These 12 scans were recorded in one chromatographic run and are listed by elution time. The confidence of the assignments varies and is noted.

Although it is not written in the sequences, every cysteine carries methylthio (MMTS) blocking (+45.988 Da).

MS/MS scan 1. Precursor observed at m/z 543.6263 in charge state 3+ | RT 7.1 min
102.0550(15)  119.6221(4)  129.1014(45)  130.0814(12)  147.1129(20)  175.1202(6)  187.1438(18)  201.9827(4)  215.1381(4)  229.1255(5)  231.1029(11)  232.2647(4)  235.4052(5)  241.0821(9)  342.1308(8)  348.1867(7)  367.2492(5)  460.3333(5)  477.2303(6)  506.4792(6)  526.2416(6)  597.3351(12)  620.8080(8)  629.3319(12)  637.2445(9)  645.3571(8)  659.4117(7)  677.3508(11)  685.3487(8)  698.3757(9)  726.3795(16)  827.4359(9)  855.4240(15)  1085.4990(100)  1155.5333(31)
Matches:
  RPLTEEEKQEQIK with an M+1 precursor (high, 99%)
Calculated mass: 1626.8577 Da
Cleavages seen: 7 of 12
Source protein: UBX domain-containing protein 1 (ubxn1, A0AAD8FQD1)
Position in protein: 149-161
Annotation:
102.0550(15) [imm E]  119.6221(4) [?]  129.1014(45) [y1-H2O]  130.0814(12) [?]  147.1129(20) [y1]  175.1202(6) [b3-H2O++]  187.1438(18) [?]  201.9827(4) [?]  215.1381(4) [?]  229.1255(5) [?]  231.1029(11) [?]  232.2647(4) [?]  235.4052(5) [?]  241.0821(9) [?]  342.1308(8) [?]  348.1867(7) [?]  367.2492(5) [b3]  460.3333(5) [?]  477.2303(6) [?]  506.4792(6) [?]  526.2416(6) [?]  597.3351(12) [b5]  620.8080(8) [b10++]  629.3319(12) [?]  637.2445(9) [?]  645.3571(8) [y5]  659.4117(7) [?]  677.3508(11) [?]  685.3487(8) [?]  698.3757(9) [?]  726.3795(16) [b6]  827.4359(9) [?]  855.4240(15) [b7]  1085.4990(100) [?]  1155.5333(31) [?]

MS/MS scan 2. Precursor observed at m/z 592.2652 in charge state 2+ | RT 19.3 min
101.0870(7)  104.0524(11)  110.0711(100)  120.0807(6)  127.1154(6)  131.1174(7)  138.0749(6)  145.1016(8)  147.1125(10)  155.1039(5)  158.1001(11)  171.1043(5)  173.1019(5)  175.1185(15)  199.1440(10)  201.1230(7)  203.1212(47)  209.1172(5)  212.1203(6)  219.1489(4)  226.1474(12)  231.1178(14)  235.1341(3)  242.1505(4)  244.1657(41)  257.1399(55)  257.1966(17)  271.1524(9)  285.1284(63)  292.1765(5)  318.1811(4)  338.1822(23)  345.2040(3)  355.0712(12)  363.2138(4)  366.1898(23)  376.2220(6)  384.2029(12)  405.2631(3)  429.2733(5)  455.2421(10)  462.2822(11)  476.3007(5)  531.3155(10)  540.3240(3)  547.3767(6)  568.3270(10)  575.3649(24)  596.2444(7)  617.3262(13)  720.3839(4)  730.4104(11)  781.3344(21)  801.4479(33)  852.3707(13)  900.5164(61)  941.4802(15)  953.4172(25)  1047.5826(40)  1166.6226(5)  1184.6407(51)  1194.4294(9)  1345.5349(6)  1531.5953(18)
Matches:
  MVTAGQACTQK (medium, 75%)
  something unlisted (very low, 25%)
Annotation:
101.0870(7) [?]  104.0524(11) [imm M]  110.0711(100) [?]  120.0807(6) [?]  127.1154(6) [?]  131.1174(7) [?]  138.0749(6) [?]  145.1016(8) [?]  147.1125(10) [y1]  155.1039(5) [?]  158.1001(11) [?]  171.1043(5) [?]  173.1019(5) [?]  175.1185(15) [?]  199.1440(10) [?]  201.1230(7) [?]  203.1212(47) [a2]  209.1172(5) [?]  212.1203(6) [?]  219.1489(4) [?]  226.1474(12) [?]  231.1178(14) [b2]  235.1341(3) [?]  242.1505(4) [?]  244.1657(41) [?]  257.1399(55) [?]  257.1966(17) [?]  271.1524(9) [?]  285.1284(63) [?]  292.1765(5) [?]  318.1811(4) [?]  338.1822(23) [?]  345.2040(3) [?]  355.0712(12) [?]  363.2138(4) [?]  366.1898(23) [?]  376.2220(6) [y3]  384.2029(12) [?]  405.2631(3) [?]  429.2733(5) [?]  455.2421(10) [?]  462.2822(11) [?]  476.3007(5) [?]  531.3155(10) [?]  540.3240(3) [?]  547.3767(6) [?]  568.3270(10) [?]  575.3649(24) [?]  596.2444(7) [y5]  617.3262(13) [?]  720.3839(4) [?]  730.4104(11) [?]  781.3344(21) [y7]  801.4479(33) [?]  852.3707(13) [y8]  900.5164(61) [?]  941.4802(15) [?]  953.4172(25) [y9]  1047.5826(40) [?]  1166.6226(5) [?]  1184.6407(51) [?]  1194.4294(9) [?]  1345.5349(6) [?]  1531.5953(18) [?]

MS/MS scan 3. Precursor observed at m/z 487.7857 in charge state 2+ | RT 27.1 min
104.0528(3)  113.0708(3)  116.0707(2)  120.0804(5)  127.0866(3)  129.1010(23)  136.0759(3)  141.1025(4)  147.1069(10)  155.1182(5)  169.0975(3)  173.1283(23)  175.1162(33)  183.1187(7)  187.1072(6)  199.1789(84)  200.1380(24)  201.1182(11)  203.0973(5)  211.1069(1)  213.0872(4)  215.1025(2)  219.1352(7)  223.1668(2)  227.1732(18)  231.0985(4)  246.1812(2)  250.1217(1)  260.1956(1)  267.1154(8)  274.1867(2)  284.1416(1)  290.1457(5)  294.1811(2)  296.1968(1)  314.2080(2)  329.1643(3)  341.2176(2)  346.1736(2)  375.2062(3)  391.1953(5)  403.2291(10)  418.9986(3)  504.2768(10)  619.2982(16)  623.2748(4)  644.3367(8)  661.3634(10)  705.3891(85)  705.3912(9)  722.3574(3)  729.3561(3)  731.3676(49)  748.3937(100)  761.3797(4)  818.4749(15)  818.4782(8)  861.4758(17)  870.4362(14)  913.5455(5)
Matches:
  LLSSK(+43.01)LDR (fairly high, 90%)
Calculated mass: 973.5556 Da
Cleavages seen: 6 of 7
Source protein: Vitellogenin-like (AOXY_G13922, A0AAD8G1Q3)
Position in protein: 615-622
Annotation:
104.0528(3) [?]  113.0708(3) [?]  116.0707(2) [?]  120.0804(5) [?]  127.0866(3) [?]  129.1010(23) [?]  136.0759(3) [?]  141.1025(4) [?]  147.1069(10) [?]  155.1182(5) [?]  169.0975(3) [?]  173.1283(23) [?]  175.1162(33) [y1]  183.1187(7) [?]  187.1072(6) [?]  199.1789(84) [a2]  200.1380(24) [?]  201.1182(11) [?]  203.0973(5) [?]  211.1069(1) [?]  213.0872(4) [?]  215.1025(2) [?]  219.1352(7) [?]  223.1668(2) [?]  227.1732(18) [b2]  231.0985(4) [?]  246.1812(2) [?]  250.1217(1) [?]  260.1956(1) [?]  267.1154(8) [?]  274.1867(2) [?]  284.1416(1) [?]  290.1457(5) [y2]  294.1811(2) [?]  296.1968(1) [b3-H2O]  314.2080(2) [b3]  329.1643(3) [?]  341.2176(2) [?]  346.1736(2) [internal SSK(+43.01)]  375.2062(3) [?]  391.1953(5) [?]  403.2291(10) [y3]  418.9986(3) [?]  504.2768(10) [?]  619.2982(16) [?]  623.2748(4) [?]  644.3367(8) [y5-NH3]  661.3634(10) [y5]  705.3891(85) [?]  705.3912(9) [?]  722.3574(3) [?]  729.3561(3) [?]  731.3676(49) [y6-NH3]  748.3937(100) [y6]  761.3797(4) [?]  818.4749(15) [?]  818.4782(8) [?]  861.4758(17) [y7]  870.4362(14) [?]  913.5455(5) [?]

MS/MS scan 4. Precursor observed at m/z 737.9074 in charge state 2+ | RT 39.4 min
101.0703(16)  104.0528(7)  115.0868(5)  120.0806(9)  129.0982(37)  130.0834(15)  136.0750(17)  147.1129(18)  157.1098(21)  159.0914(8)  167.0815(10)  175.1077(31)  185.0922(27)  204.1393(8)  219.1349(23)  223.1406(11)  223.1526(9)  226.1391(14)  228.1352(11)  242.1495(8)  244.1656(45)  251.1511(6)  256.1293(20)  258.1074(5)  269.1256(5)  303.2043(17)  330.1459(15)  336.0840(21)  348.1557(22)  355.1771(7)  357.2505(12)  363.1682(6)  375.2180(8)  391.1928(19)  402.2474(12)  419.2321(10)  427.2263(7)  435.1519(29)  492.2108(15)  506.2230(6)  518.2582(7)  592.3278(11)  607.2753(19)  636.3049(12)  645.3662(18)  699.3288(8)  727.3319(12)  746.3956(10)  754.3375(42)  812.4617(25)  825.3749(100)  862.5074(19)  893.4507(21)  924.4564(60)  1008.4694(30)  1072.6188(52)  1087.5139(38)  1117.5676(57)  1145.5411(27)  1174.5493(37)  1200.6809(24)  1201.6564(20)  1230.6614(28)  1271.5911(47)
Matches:
  SSVQFLSRPDLPK with an M+1 precursor (high, 99%)
Calculated mass: 1472.7987 Da
Cleavages seen: 6 of 12
Source protein: Palmitoyl-protein thioesterase ABHD10, mitochondrial (ABHD10, A0AAD8G546)
Position in protein: 40-52
Annotation:
101.0703(16) [imm Q]  104.0528(7) [?]  115.0868(5) [?]  120.0806(9) [imm F]  129.0982(37) [?]  130.0834(15) [?]  136.0750(17) [?]  147.1129(18) [y1]  157.1098(21) [?]  159.0914(8) [?]  167.0815(10) [?]  175.1077(31) [?]  185.0922(27) [?]  204.1393(8) [?]  219.1349(23) [?]  223.1406(11) [?]  223.1526(9) [?]  226.1391(14) [?]  228.1352(11) [?]  242.1495(8) [?]  244.1656(45) [y2]  251.1511(6) [?]  256.1293(20) [b3-H2O]  258.1074(5) [?]  269.1256(5) [?]  303.2043(17) [?]  330.1459(15) [?]  336.0840(21) [?]  348.1557(22) [?]  355.1771(7) [?]  357.2505(12) [y3]  363.1682(6) [?]  375.2180(8) [?]  391.1928(19) [?]  402.2474(12) [?]  419.2321(10) [?]  427.2263(7) [?]  435.1519(29) [?]  492.2108(15) [?]  506.2230(6) [?]  518.2582(7) [?]  592.3278(11) [y10-NH3++]  607.2753(19) [?]  636.3049(12) [?]  645.3662(18) [?]  699.3288(8) [?]  727.3319(12) [?]  746.3956(10) [?]  754.3375(42) [?]  812.4617(25) [y7]  825.3749(100) [?]  862.5074(19) [?]  893.4507(21) [?]  924.4564(60) [?]  1008.4694(30) [?]  1072.6188(52) [y9]  1087.5139(38) [?]  1117.5676(57) [b10]  1145.5411(27) [?]  1174.5493(37) [?]  1200.6809(24) [y10]  1201.6564(20) [?]  1230.6614(28) [b11]  1271.5911(47) [?]

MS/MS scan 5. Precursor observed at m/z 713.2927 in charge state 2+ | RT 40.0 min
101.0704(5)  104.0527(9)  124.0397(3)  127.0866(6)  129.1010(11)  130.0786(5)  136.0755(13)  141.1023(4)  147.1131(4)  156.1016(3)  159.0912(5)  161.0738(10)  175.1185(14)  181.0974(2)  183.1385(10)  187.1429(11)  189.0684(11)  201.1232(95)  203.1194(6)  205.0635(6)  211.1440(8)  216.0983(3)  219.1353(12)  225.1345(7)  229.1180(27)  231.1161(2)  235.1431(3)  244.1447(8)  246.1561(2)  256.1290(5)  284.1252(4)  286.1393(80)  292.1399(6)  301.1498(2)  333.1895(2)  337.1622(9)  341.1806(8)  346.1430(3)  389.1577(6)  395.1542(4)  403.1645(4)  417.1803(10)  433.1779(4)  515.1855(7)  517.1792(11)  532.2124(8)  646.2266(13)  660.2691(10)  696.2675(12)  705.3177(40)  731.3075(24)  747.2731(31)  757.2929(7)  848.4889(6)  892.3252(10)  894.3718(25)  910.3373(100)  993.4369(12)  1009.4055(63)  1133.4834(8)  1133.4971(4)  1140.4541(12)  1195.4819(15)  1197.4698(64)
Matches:
  DIGMDYAQHCAR (medium, 75%)
  something unlisted (very low, 25%)
Annotation:
101.0704(5) [imm Q]  104.0527(9) [imm M]  124.0397(3) [?]  127.0866(6) [?]  129.1010(11) [?]  130.0786(5) [?]  136.0755(13) [imm Y]  141.1023(4) [?]  147.1131(4) [?]  156.1016(3) [?]  159.0912(5) [?]  161.0738(10) [internal GM-CO]  175.1185(14) [y1]  181.0974(2) [?]  183.1385(10) [?]  187.1429(11) [?]  189.0684(11) [internal GM]  201.1232(95) [a2]  203.1194(6) [?]  205.0635(6) [?]  211.1440(8) [?]  216.0983(3) [?]  219.1353(12) [?]  225.1345(7) [?]  229.1180(27) [b2]  231.1161(2) [?]  235.1431(3) [?]  244.1447(8) [?]  246.1561(2) [y2]  256.1290(5) [?]  284.1252(4) [?]  286.1393(80) [b3]  292.1399(6) [?]  301.1498(2) [?]  333.1895(2) [?]  337.1622(9) [internal AQH]  341.1806(8) [?]  346.1430(3) [?]  389.1577(6) [?]  395.1542(4) [y3]  403.1645(4) [?]  417.1803(10) [b4]  433.1779(4) [?]  515.1855(7) [y4-NH3]  517.1792(11) [?]  532.2124(8) [b5]  646.2266(13) [?]  660.2691(10) [y5]  696.2675(12) [?]  705.3177(40) [?]  731.3075(24) [y6]  747.2731(31) [?]  757.2929(7) [?]  848.4889(6) [?]  892.3252(10) [?]  894.3718(25) [b8]  910.3373(100) [?]  993.4369(12) [?]  1009.4055(63) [y8]  1133.4834(8) [?]  1133.4971(4) [?]  1140.4541(12) [y9]  1195.4819(15) [?]  1197.4698(64) [y10]

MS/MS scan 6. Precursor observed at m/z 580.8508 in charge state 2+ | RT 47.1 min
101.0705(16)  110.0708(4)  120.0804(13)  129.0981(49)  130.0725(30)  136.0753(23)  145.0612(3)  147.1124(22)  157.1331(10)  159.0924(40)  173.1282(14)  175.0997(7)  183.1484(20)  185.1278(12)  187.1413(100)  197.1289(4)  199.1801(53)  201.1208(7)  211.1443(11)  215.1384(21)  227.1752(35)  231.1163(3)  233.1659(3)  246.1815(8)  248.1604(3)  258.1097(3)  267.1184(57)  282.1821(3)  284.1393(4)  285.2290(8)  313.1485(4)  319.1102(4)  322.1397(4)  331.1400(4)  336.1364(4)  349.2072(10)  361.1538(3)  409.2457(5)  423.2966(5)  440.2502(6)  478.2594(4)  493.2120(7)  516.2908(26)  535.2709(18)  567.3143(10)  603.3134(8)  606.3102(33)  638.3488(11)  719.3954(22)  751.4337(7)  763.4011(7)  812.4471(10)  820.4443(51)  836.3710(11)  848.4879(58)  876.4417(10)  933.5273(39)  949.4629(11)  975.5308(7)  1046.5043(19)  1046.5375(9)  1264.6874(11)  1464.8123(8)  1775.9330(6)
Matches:
  LLITIAGETTK with an M+1 precursor (high, 99%)
Calculated mass: 1158.6860 Da
Cleavages seen: 9 of 10
Annotation:
101.0705(16) [?]  110.0708(4) [?]  120.0804(13) [?]  129.0981(49) [?]  130.0725(30) [?]  136.0753(23) [?]  145.0612(3) [?]  147.1124(22) [y1]  157.1331(10) [?]  159.0924(40) [?]  173.1282(14) [?]  175.0997(7) [?]  183.1484(20) [?]  185.1278(12) [?]  187.1413(100) [?]  197.1289(4) [?]  199.1801(53) [a2]  201.1208(7) [?]  211.1443(11) [?]  215.1384(21) [?]  227.1752(35) [b2]  231.1163(3) [?]  233.1659(3) [?]  246.1815(8) [?]  248.1604(3) [y2]  258.1097(3) [internal AGE]  267.1184(57) [?]  282.1821(3) [?]  284.1393(4) [?]  285.2290(8) [?]  313.1485(4) [?]  319.1102(4) [?]  322.1397(4) [?]  331.1400(4) [?]  336.1364(4) [?]  349.2072(10) [y3]  361.1538(3) [?]  409.2457(5) [?]  423.2966(5) [b4-H2O]  440.2502(6) [?]  478.2594(4) [y4]  493.2120(7) [?]  516.2908(26) [?]  535.2709(18) [y5]  567.3143(10) [?]  603.3134(8) [?]  606.3102(33) [y6]  638.3488(11) [?]  719.3954(22) [y7]  751.4337(7) [?]  763.4011(7) [?]  812.4471(10) [?]  820.4443(51) [y8]  836.3710(11) [?]  848.4879(58) [?]  876.4417(10) [?]  933.5273(39) [y9]  949.4629(11) [?]  975.5308(7) [?]  1046.5043(19) [?]  1046.5375(9) [?]  1264.6874(11) [?]  1464.8123(8) [?]  1775.9330(6) [?]

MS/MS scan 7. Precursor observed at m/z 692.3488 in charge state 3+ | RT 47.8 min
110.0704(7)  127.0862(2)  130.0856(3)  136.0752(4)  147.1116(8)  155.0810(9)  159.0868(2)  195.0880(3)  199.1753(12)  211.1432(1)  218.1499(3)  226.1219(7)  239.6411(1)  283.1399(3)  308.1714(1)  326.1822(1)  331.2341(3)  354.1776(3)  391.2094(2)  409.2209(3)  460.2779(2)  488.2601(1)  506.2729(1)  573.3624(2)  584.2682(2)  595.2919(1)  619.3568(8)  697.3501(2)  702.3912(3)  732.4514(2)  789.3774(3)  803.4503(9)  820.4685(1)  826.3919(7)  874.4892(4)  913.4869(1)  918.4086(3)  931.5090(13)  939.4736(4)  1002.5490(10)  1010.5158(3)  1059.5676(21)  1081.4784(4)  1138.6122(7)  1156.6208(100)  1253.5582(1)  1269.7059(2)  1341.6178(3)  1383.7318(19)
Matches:
  HGITPLLSATYEGHVTCVK with an M+3 precursor (high, 99%)
Calculated mass: 2071.0231 Da
Cleavages seen: 12 of 18
Annotation:
110.0704(7) [imm H]  127.0862(2) [?]  130.0856(3) [y1-NH3]  136.0752(4) [imm Y]  147.1116(8) [y1]  155.0810(9) [?]  159.0868(2) [?]  195.0880(3) [b2]  199.1753(12) [?]  211.1432(1) [?]  218.1499(3) [?]  226.1219(7) [?]  239.6411(1) [?]  283.1399(3) [?]  308.1714(1) [b3]  326.1822(1) [?]  331.2341(3) [?]  354.1776(3) [?]  391.2094(2) [b4-H2O]  409.2209(3) [b4]  460.2779(2) [?]  488.2601(1) [b5-H2O]  506.2729(1) [b5]  573.3624(2) [?]  584.2682(2) [?]  595.2919(1) [y5]  619.3568(8) [b6]  697.3501(2) [?]  702.3912(3) [?]  732.4514(2) [b7]  789.3774(3) [y7]  803.4503(9) [?]  820.4685(1) [?]  826.3919(7) [?]  874.4892(4) [?]  913.4869(1) [?]  918.4086(3) [y8]  931.5090(13) [?]  939.4736(4) [y17++]  1002.5490(10) [?]  1010.5158(3) [?]  1059.5676(21) [?]  1081.4784(4) [y9]  1138.6122(7) [?]  1156.6208(100) [?]  1253.5582(1) [y11]  1269.7059(2) [?]  1341.6178(3) [?]  1383.7318(19) [?]

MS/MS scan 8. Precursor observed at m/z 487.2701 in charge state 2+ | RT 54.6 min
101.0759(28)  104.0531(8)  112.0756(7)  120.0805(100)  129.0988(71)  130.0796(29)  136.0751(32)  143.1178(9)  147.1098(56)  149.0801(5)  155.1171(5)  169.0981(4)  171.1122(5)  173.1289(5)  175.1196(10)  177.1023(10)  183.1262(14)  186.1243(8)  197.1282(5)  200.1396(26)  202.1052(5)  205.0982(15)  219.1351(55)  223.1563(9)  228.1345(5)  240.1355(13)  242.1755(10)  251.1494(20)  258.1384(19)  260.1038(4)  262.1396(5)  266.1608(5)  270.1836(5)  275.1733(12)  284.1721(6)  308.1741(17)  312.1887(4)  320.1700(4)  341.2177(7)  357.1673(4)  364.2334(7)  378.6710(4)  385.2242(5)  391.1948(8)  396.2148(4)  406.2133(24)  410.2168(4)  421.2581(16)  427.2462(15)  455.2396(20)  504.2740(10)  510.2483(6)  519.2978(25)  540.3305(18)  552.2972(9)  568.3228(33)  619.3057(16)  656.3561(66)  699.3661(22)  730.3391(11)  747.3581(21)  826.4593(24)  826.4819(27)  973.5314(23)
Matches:
  FGLHLMQK (high, 99%)
Calculated mass: 972.5215 Da
Cleavages seen: 6 of 7
Annotation:
101.0759(28) [?]  104.0531(8) [imm M]  112.0756(7) [?]  120.0805(100) [imm F]  129.0988(71) [?]  130.0796(29) [?]  136.0751(32) [?]  143.1178(9) [?]  147.1098(56) [?]  149.0801(5) [?]  155.1171(5) [?]  169.0981(4) [?]  171.1122(5) [?]  173.1289(5) [?]  175.1196(10) [?]  177.1023(10) [a2]  183.1262(14) [?]  186.1243(8) [?]  197.1282(5) [?]  200.1396(26) [?]  202.1052(5) [?]  205.0982(15) [b2]  219.1351(55) [?]  223.1563(9) [?]  228.1345(5) [?]  240.1355(13) [?]  242.1755(10) [?]  251.1494(20) [?]  258.1384(19) [?]  260.1038(4) [?]  262.1396(5) [?]  266.1608(5) [?]  270.1836(5) [?]  275.1733(12) [y2]  284.1721(6) [?]  308.1741(17) [internal GLH]  312.1887(4) [?]  320.1700(4) [y5-NH3++]  341.2177(7) [?]  357.1673(4) [?]  364.2334(7) [internal LHL]  378.6710(4) [?]  385.2242(5) [y6++]  391.1948(8) [?]  396.2148(4) [?]  406.2133(24) [y3]  410.2168(4) [?]  421.2581(16) [internal GLHL]  427.2462(15) [a4]  455.2396(20) [b4]  504.2740(10) [?]  510.2483(6) [internal HLMQ]  519.2978(25) [y4]  540.3305(18) [a5]  552.2972(9) [?]  568.3228(33) [b5]  619.3057(16) [?]  656.3561(66) [y5]  699.3661(22) [b6]  730.3391(11) [?]  747.3581(21) [?]  826.4593(24) [y7]  826.4819(27) [?]  973.5314(23) [prec]

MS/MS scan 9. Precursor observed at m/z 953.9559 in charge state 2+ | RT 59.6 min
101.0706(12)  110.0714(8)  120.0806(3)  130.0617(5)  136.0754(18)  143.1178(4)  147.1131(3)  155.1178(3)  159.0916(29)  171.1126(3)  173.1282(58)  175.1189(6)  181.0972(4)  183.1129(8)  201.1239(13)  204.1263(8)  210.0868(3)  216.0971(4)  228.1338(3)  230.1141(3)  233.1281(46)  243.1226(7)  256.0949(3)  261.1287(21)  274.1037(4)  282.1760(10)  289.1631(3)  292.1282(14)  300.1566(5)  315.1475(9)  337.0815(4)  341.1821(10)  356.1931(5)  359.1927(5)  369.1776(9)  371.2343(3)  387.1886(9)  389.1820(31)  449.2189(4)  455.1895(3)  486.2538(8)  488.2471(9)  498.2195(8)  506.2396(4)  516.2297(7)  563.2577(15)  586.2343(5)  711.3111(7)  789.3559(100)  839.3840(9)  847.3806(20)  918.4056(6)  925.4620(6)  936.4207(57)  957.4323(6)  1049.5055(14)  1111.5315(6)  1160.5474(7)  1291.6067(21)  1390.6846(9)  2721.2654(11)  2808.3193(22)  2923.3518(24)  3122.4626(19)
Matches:
  ESGLEVNQLFPEGGNMGK with an M+1 precursor (high, 99%)
Calculated mass: 1904.8938 Da
Cleavages seen: 11 of 17
Annotation:
101.0706(12) [imm Q]  110.0714(8) [?]  120.0806(3) [imm F]  130.0617(5) [?]  136.0754(18) [?]  143.1178(4) [?]  147.1131(3) [y1]  155.1178(3) [?]  159.0916(29) [?]  171.1126(3) [?]  173.1282(58) [?]  175.1189(6) [?]  181.0972(4) [?]  183.1129(8) [?]  201.1239(13) [?]  204.1263(8) [?]  210.0868(3) [?]  216.0971(4) [?]  228.1338(3) [?]  230.1141(3) [?]  233.1281(46) [?]  243.1226(7) [?]  256.0949(3) [b3-H2O]  261.1287(21) [?]  274.1037(4) [b3]  282.1760(10) [?]  289.1631(3) [?]  292.1282(14) [?]  300.1566(5) [internal GLE]  315.1475(9) [?]  337.0815(4) [?]  341.1821(10) [?]  356.1931(5) [internal NQL]  359.1927(5) [a4]  369.1776(9) [b4-H2O]  371.2343(3) [?]  387.1886(9) [b4]  389.1820(31) [?]  449.2189(4) [y4]  455.1895(3) [internal PEGGN]  486.2538(8) [?]  488.2471(9) [?]  498.2195(8) [b5-H2O]  506.2396(4) [y5]  516.2297(7) [b5]  563.2577(15) [y6]  586.2343(5) [?]  711.3111(7) [?]  789.3559(100) [y8]  839.3840(9) [b8-H2O]  847.3806(20) [?]  918.4056(6) [y9-H2O]  925.4620(6) [?]  936.4207(57) [y9]  957.4323(6) [?]  1049.5055(14) [y10]  1111.5315(6) [?]  1160.5474(7) [y11-NH3]  1291.6067(21) [y12]  1390.6846(9) [y13]  2721.2654(11) [?]  2808.3193(22) [?]  2923.3518(24) [?]  3122.4626(19) [?]

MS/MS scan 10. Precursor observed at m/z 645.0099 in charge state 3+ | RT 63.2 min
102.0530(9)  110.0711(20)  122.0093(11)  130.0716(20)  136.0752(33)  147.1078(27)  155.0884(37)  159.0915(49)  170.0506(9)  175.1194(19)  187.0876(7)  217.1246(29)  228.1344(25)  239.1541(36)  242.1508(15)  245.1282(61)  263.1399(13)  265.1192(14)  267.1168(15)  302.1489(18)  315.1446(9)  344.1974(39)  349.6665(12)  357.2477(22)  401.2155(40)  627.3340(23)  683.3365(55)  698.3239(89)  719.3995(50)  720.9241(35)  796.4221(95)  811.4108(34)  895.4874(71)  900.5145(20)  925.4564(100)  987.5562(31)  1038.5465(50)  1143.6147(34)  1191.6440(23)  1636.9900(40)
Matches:
  HFIDQGLNIVLSQSYAK (fairly high, 90%)
Calculated mass: 1932.0105 Da
Cleavages seen: 6 of 16
Annotation:
102.0530(9) [?]  110.0711(20) [imm H]  122.0093(11) [?]  130.0716(20) [?]  136.0752(33) [imm Y]  147.1078(27) [?]  155.0884(37) [?]  159.0915(49) [?]  170.0506(9) [?]  175.1194(19) [?]  187.0876(7) [?]  217.1246(29) [?]  228.1344(25) [internal LN]  239.1541(36) [?]  242.1508(15) [?]  245.1282(61) [?]  263.1399(13) [?]  265.1192(14) [?]  267.1168(15) [?]  302.1489(18) [?]  315.1446(9) [?]  344.1974(39) [?]  349.6665(12) [b6++]  357.2477(22) [?]  401.2155(40) [?]  627.3340(23) [?]  683.3365(55) [y6]  698.3239(89) [b6]  719.3995(50) [?]  720.9241(35) [?]  796.4221(95) [y7]  811.4108(34) [b7]  895.4874(71) [y8]  900.5145(20) [?]  925.4564(100) [b8]  987.5562(31) [?]  1038.5465(50) [b9]  1143.6147(34) [?]  1191.6440(23) [?]  1636.9900(40) [?]

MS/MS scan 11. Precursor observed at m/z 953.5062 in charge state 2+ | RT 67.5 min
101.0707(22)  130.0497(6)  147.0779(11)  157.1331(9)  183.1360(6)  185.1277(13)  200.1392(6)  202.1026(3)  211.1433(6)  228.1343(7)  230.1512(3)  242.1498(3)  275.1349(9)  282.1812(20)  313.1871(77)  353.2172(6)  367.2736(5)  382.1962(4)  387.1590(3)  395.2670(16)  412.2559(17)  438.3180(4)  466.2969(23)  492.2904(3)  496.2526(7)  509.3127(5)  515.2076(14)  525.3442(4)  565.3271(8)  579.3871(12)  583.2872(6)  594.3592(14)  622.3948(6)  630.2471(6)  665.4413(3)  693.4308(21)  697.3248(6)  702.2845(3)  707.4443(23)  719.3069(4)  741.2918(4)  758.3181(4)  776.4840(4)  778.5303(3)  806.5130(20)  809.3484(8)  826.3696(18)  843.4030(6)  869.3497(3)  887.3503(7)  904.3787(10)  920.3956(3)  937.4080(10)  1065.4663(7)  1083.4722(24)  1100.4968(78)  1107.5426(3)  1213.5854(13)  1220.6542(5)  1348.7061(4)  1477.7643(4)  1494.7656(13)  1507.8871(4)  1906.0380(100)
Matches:
  AIQVPLALPVGQNSNEQQ (high, 99%)
Calculated mass: 1904.9956 Da
Cleavages seen: 11 of 17
Source protein: Vitellogenin (EOD39_12989, A0A662YPP2)
Position in protein: 1327-1344
Annotation:
101.0707(22) [imm Q]  130.0497(6) [y1-NH3]  147.0779(11) [y1]  157.1331(9) [a2]  183.1360(6) [?]  185.1277(13) [b2]  200.1392(6) [internal QV-CO]  202.1026(3) [?]  211.1433(6) [internal PL]  228.1343(7) [internal QV]  230.1512(3) [?]  242.1498(3) [internal IQ]  275.1349(9) [y2]  282.1812(20) [internal PLA]  313.1871(77) [b3]  353.2172(6) [?]  367.2736(5) [?]  382.1962(4) [?]  387.1590(3) [?]  395.2670(16) [internal PLAL]  412.2559(17) [b4]  438.3180(4) [?]  466.2969(23) [?]  492.2904(3) [b5-NH3]  496.2526(7) [internal PVGQN]  509.3127(5) [b5]  515.2076(14) [?]  525.3442(4) [?]  565.3271(8) [?]  579.3871(12) [?]  583.2872(6) [internal PVGQNS]  594.3592(14) [?]  622.3948(6) [b6]  630.2471(6) [?]  665.4413(3) [a7]  693.4308(21) [b7]  697.3248(6) [?]  702.2845(3) [?]  707.4443(23) [?]  719.3069(4) [y6]  741.2918(4) [?]  758.3181(4) [?]  776.4840(4) [?]  778.5303(3) [?]  806.5130(20) [b8]  809.3484(8) [?]  826.3696(18) [?]  843.4030(6) [?]  869.3497(3) [?]  887.3503(7) [y8-NH3]  904.3787(10) [y8]  920.3956(3) [?]  937.4080(10) [?]  1065.4663(7) [?]  1083.4722(24) [y10-NH3]  1100.4968(78) [y10]  1107.5426(3) [?]  1213.5854(13) [y11]  1220.6542(5) [?]  1348.7061(4) [?]  1477.7643(4) [?]  1494.7656(13) [y14]  1507.8871(4) [?]  1906.0380(100) [?]

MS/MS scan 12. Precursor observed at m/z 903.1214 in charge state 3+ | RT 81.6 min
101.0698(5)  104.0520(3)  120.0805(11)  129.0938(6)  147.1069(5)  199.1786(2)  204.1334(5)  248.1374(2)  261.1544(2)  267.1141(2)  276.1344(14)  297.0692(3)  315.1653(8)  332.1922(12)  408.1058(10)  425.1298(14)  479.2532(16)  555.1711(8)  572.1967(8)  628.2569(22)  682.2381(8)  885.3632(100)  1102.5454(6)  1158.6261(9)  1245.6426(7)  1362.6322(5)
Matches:
  KVFQQLAGDDMEVSPSELMNILNK with an M+1 precursor (low, 60%)
  something unlisted (low, 40%)
Annotation:
101.0698(5) [imm Q]  104.0520(3) [imm M]  120.0805(11) [imm F]  129.0938(6) [?]  147.1069(5) [?]  199.1786(2) [?]  204.1334(5) [?]  248.1374(2) [?]  261.1544(2) [y2]  267.1141(2) [?]  276.1344(14) [?]  297.0692(3) [?]  315.1653(8) [?]  332.1922(12) [?]  408.1058(10) [?]  425.1298(14) [?]  479.2532(16) [y8-NH3++]  555.1711(8) [?]  572.1967(8) [?]  628.2569(22) [?]  682.2381(8) [?]  885.3632(100) [?]  1102.5454(6) [b10]  1158.6261(9) [?]  1245.6426(7) [y11]  1362.6322(5) [b12]

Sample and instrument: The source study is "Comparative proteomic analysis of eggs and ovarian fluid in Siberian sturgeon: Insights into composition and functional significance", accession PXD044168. The sample originates from Acipenser baerii. The protease used was trypsin. Instrument of acquisition: Orbitrap Exploris 480.